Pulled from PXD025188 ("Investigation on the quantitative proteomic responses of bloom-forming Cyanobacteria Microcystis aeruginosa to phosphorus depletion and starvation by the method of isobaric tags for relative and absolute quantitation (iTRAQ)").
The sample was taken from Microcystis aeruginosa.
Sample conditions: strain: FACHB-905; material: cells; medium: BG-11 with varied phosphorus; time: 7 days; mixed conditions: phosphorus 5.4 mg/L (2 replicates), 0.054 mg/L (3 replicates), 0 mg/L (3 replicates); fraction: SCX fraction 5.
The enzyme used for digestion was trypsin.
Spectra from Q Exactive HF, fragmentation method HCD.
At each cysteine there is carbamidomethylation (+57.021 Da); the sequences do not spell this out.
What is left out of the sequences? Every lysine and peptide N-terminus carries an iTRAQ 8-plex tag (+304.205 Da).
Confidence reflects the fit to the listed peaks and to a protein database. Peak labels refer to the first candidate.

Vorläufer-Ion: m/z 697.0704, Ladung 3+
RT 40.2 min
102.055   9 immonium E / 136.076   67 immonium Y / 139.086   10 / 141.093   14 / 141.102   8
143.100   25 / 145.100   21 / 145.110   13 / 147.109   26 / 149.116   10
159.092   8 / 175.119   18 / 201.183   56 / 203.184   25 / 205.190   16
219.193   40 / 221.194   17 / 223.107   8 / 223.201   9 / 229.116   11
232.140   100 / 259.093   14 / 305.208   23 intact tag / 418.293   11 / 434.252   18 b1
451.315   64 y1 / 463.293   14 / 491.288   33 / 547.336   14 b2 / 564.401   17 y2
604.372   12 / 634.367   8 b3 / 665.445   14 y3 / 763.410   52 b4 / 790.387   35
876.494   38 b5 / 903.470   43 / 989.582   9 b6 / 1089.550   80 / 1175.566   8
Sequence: ELSELIGSYQTLK (0.99)
PTMs: only the fixed ones | Elemental formula: C80[13C]14H157N21[15N]2O29 | Precursor error: -1.6 ppm | Share of listed intensity explained: 33% | Backbone bonds with an ion: 9 of 12 | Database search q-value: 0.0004 | Species: Microcystis aeruginosa | Measured neutral mass: 2088.189 Da | Order not shown by the fragments: G7-Q10